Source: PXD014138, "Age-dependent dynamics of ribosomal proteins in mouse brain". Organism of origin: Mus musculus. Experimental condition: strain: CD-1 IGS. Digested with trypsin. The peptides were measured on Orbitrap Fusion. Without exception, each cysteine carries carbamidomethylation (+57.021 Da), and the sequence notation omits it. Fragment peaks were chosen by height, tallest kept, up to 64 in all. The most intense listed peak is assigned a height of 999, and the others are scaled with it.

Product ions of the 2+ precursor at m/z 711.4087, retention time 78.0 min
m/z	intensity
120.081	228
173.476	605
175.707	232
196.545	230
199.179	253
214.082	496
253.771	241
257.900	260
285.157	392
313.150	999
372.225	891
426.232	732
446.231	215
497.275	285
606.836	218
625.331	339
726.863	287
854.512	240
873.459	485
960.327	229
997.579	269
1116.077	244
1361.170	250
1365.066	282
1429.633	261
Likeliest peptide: [Formyl]-ANVIAAGLAQIPQK [good]
Mods: formylation on the N-terminus | Theoretical neutral mass: 1420.8038 Da | Bond coverage: 7 of 13 | Source protein: UDP-glucuronosyltransferase (Ugt2b34, Q8K154) | Position in protein: 324-337 | Precursor neutral mass: 1420.803 Da
Interpreted peaks: 372.23 [y3] | 854.51 [y8] | 214.08 [b2] | 313.15 [b3] | 426.23 [b4] | 497.28 [b5] | 625.33 [b7] | 285.16 [a3]